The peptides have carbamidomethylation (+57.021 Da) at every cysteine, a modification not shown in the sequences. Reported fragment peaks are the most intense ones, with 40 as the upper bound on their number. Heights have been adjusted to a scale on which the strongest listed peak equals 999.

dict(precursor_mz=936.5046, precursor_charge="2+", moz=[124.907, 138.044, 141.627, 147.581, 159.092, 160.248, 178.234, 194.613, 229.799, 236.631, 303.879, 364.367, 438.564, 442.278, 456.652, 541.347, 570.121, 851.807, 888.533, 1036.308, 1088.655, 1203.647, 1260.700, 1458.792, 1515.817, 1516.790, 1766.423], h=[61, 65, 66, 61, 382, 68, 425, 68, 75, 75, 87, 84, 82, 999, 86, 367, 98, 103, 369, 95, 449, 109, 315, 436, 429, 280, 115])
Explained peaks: 159.09 -> W immonium; 442.28 -> y4; 541.35 -> y5; 888.53 -> y8; 1088.66 -> y10; 1260.70 -> y12; 1458.79 -> y14; 1515.82 -> y15
ID: VAWGPTGDSLSFIVPLGR
Confidence in the match: probable, 90%
Alternative assignments: none in contention
Chemical formula: C87H134N22O24; Monoisotopic mass: 1870.9941 Da; Precursor mass error: +0.3 ppm; Backbone bonds with an ion: 7 of 17; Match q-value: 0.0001; Protein match: Gamma-secretase subunit PEN-2 (LOC113498872, A0A7E5W3G8); Measured neutral mass: 1870.995 Da; Order not shown by the fragments: V1-W3, P5-T6, G7-D8, S9-L10, S11-I13, P15-R18

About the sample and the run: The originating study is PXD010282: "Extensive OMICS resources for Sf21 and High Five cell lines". The study covers Spodoptera frugiperda and Trichoplusia ni. Sample conditions: strain: High Five; material: cells; extract: tryptic peptides, high pH reversed-phase prefractionated; method: MaxQuant Andromeda peak list, HCD FTMS. Digest: trypsin. Fragment peaks have been charge-reduced to 1+ wherever their charge could be determined.